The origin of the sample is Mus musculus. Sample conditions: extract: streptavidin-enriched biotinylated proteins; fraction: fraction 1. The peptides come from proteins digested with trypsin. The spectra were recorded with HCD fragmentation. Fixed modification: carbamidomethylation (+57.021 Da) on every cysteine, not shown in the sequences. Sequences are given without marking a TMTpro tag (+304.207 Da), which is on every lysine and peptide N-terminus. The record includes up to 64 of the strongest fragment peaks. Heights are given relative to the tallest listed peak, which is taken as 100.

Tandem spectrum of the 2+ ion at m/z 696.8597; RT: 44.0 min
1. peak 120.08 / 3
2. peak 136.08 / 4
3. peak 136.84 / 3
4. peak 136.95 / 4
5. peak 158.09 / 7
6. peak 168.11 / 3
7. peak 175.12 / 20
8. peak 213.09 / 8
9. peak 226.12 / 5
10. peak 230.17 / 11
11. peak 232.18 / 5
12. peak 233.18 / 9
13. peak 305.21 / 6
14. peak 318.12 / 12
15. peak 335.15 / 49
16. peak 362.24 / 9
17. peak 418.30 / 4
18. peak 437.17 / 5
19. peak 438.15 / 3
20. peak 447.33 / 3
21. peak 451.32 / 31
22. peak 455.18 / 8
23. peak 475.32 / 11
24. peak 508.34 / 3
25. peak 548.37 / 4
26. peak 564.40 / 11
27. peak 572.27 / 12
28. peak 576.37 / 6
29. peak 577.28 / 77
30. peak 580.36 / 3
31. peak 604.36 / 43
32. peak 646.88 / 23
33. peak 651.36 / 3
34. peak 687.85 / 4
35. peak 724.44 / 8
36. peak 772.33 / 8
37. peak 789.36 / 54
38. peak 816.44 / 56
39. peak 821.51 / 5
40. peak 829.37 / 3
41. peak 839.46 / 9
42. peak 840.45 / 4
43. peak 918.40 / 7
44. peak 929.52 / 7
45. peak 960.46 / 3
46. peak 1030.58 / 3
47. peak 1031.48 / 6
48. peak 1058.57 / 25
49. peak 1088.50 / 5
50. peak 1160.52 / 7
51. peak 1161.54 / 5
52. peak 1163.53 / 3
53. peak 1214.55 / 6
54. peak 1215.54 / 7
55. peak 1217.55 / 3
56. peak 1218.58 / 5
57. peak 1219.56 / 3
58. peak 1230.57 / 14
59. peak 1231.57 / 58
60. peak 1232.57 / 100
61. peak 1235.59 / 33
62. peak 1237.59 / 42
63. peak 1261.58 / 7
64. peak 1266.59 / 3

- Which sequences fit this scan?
  GLEPDLECR 99%

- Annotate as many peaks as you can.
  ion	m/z
y4	577.28
b5	816.44
y6	789.36
y2	335.15
b3	604.36
b7	1058.57
y1	175.12
y2-NH3	318.12
b2	475.32
b1	362.24
y6-NH3	772.33
int(PD)	213.09
y1-NH3	158.09
b6	929.52
y7	918.40
y8	1031.48
tag ion	305.21
a3	576.37
p-H2O++	687.85
a7	1030.58
a2	447.33

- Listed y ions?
  y1, y2, y4, y6, y7 and y8.

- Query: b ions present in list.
  b1, b2, b3, b5, b6 and b7.